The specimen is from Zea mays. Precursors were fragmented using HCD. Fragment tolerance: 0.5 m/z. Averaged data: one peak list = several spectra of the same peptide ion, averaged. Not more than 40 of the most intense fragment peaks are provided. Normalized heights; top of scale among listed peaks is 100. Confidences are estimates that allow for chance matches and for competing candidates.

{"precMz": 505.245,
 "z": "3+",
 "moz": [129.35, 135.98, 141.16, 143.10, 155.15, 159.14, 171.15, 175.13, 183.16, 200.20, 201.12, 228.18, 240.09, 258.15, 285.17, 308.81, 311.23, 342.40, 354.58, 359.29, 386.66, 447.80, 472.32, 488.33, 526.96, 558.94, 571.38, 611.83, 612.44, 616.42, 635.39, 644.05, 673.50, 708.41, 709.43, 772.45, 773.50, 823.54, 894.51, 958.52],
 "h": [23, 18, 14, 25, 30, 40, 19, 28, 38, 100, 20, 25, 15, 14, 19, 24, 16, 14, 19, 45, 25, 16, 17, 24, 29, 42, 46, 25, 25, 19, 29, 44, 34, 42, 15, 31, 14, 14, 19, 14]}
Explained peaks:
y1	175.13
y3	359.29
y4	488.33
y5	635.39
y6	772.45
y6 2+	386.66
y7	958.52
y9 2+	558.94
y11 2+	644.05
b2	228.18
b3	285.17
a2	200.20
immonium W	159.14
y6 isotope	773.50
Sequences that fit:
#1 NLGLSAWHM[Oxidation]EPSR, 0.99
Modifications: oxidation on M9
Formula: C65H100N20O20S
Theoretical neutral mass: 1512.7143 Da
Explained intensity: 45%